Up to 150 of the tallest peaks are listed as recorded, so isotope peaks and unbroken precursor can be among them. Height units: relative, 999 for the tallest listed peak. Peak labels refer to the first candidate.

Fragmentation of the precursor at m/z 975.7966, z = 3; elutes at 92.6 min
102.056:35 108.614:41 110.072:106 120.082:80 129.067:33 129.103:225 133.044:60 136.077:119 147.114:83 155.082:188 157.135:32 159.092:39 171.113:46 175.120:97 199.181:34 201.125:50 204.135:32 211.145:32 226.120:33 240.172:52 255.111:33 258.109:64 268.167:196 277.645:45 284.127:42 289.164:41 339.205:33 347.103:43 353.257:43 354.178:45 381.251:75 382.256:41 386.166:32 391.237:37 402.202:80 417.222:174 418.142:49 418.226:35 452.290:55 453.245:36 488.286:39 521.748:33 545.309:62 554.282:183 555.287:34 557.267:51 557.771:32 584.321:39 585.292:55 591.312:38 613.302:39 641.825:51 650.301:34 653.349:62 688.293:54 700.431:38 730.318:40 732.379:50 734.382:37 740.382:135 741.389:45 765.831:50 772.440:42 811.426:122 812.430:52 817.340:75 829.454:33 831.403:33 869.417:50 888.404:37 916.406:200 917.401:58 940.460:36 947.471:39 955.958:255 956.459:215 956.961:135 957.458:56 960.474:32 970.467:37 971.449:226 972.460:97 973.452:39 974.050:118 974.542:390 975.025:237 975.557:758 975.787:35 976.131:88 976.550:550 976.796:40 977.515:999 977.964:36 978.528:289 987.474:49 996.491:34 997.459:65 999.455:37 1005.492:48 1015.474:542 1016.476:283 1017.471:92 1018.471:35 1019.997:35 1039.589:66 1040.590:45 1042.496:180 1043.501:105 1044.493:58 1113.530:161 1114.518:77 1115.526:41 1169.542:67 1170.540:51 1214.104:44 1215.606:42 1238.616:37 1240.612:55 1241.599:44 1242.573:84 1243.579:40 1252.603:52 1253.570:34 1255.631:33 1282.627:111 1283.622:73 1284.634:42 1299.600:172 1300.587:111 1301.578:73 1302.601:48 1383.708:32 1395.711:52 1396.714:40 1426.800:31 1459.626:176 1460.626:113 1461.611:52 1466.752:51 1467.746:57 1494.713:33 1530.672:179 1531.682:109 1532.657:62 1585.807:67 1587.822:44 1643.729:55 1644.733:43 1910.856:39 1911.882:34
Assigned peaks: [(175.120, "y1 +R"), (289.164, "y2 +N"), (417.222, "y4 +GA"), (554.282, "y5 +H"), (277.645, "y5 2+"), (653.349, "y6 +V"), (740.382, "y7 +S"), (811.426, "y8 +A"), (971.449, "y9 +C(+57.02)"), (1042.496, "y10 +A"), (521.748, "y10 2+"), (1113.530, "y11 +A"), (557.267, "y11 2+"), (1242.573, "y12 +E"), (1299.600, "y13 +G"), (650.301, "y13 2+"), (1459.626, "y14 +C(+57.02)"), (730.318, "y14 2+"), (1530.672, "y15 +A"), (765.831, "y15 2+"), (1643.729, "y16 +L"), (955.958, "y19 2+ +PGL"), (1005.492, "y20 2+ +V"), (402.202, "b4"), (688.293, "b7 +GND"), (817.340, "b8 +E"), (916.406, "b9 +V"), (1015.474, "b10 +V"), (1169.542, "b12 +PG"), (1282.627, "b13 +L"), (641.825, "b13 2+"), (1395.711, "b14 +L"), (1466.752, "b15 +A"), (977.964, "b20 2+"), (996.491, "y20-H2O 2+"), (1253.570, "y25-H2O 2+"), (997.459, "b10-H2O"), (987.474, "a10"), (129.067, "internal GA"), (155.082, "internal PG"), (171.113, "internal GL"), (258.109, "internal GEA"), (268.167, "internal PGL"), (347.103, "internal C(+57.02)GE"), (381.251, "internal PGLL"), (418.142, "internal AC(+57.02)GE"), (452.290, "internal PGLLA"), (102.056, "Imm-E"), (110.072, "Imm-H"), (133.044, "Imm-C(cam)"), (382.256, "internal PGLL M+1"), (418.226, "y4 M+1"), (555.287, "y5 M+1"), (557.771, "y11 2+ M+1"), (741.389, "y7 M+1"), (812.430, "y8 M+1"), (956.459, "y19 2+ M+1"), (956.961, "y19 2+ M+2"), (957.458, "y19 2+ M+3"), (972.460, "y9 M+1"), (1016.476, "b10 M+1"), (1017.471, "b10 M+2"), (1018.471, "b10 M+3"), (1043.501, "y10 M+1"), (1170.540, "b12 M+1"), (1243.579, "y12 M+1"), (1283.622, "b13 M+1"), (1284.634, "b13 M+2"), (1396.714, "b14 M+1"), (1460.626, "y14 M+1"), (1467.746, "b15 M+1"), (1531.682, "y15 M+1"), (1644.733, "y16 M+1")]
Rank 1: KSADGNDEVVPGLLAC(+57.02)GEAAC(+57.02)ASVHGANR - 99%
Molecular formula: C118H193N39O44S2
Calculated monoisotopic mass: 2924.3505 Da
Bonds covered: 21 of 28
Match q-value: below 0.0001

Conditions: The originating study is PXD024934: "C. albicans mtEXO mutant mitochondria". Species of origin: Candida albicans. Experimental condition: material: isolated mitochondria; extract: FASP trypsin digest. Peptides were produced with trypsin as the protease. How were the spectra acquired? On LTQ Orbitrap Elite, using HCD.